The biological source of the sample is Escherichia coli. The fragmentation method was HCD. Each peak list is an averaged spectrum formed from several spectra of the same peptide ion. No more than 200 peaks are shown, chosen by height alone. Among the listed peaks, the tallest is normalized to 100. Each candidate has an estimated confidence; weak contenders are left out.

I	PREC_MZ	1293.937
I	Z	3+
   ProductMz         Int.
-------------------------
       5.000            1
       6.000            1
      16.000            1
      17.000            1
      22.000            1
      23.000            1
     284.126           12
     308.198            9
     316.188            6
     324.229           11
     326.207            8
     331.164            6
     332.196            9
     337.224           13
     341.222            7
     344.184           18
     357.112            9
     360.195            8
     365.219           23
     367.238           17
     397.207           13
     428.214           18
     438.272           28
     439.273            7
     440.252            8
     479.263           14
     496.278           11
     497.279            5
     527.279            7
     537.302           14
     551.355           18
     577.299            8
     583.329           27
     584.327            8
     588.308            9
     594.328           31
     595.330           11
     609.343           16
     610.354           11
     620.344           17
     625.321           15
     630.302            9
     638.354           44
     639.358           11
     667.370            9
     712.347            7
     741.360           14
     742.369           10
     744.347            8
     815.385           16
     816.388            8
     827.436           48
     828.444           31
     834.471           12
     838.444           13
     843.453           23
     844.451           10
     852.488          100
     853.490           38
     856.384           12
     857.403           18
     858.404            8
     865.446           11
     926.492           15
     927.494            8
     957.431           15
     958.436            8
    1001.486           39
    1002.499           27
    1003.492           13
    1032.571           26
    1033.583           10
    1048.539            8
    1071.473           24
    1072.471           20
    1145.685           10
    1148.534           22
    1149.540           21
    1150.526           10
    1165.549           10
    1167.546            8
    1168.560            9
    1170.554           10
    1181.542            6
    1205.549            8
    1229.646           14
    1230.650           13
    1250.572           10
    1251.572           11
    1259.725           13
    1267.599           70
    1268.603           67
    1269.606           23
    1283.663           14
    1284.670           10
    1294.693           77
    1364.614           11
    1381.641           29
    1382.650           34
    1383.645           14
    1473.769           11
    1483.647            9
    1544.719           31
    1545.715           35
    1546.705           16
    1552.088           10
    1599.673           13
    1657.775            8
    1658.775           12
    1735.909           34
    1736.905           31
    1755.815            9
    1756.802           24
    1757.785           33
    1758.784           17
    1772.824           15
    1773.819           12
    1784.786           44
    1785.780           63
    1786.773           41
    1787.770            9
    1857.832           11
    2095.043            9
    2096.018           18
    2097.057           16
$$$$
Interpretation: MRNDINAWFGYDDSVPLLDLYNPVNTDFDFNAK
Match confidence: 0.99
Modified residues: none; Bond coverage: 19 of 32; Residues whose order the peaks leave open: M1-I5, W8-F9, Y11-D12, D13-V15, P16-L18, F28-D29, N31-K33
Peak identities:
324.23: int. PLL
332.20: y3
479.26: y4
630.30: b5
741.36: y6
742.37: y6 iso1
744.35: b6
815.39: b7
816.39: b7 iso1
856.38: y7
957.43: y8
958.44: y8 iso1
1048.54: y18^2
1071.47: y9
1072.47: y9 iso1
1148.53: b9
1149.54: b9 iso1
1150.53: b9 iso2
1168.56: b20^2
1170.55: y10
1205.55: b10
1250.57: y11-NH3
1251.57: y11-NH3 iso1
1267.60: y11
1268.60: y11 iso1
1269.61: y11 iso2
1364.61: y12-NH3
1381.64: y12
1382.65: y12 iso1
1383.65: y12 iso2
1483.65: b12
1544.72: y13
1545.72: y13 iso1
1546.71: y13 iso2
1657.78: y14
1658.78: y14 iso1
1755.82: y15-NH3
1756.80: a15
1757.79: a15 iso1
1758.78: a15 iso2
1772.82: y15
1773.82: y15 iso1
1784.79: b15
1785.78: b15 iso1
1786.77: b15 iso2
1787.77: b15 iso3
2096.02: y18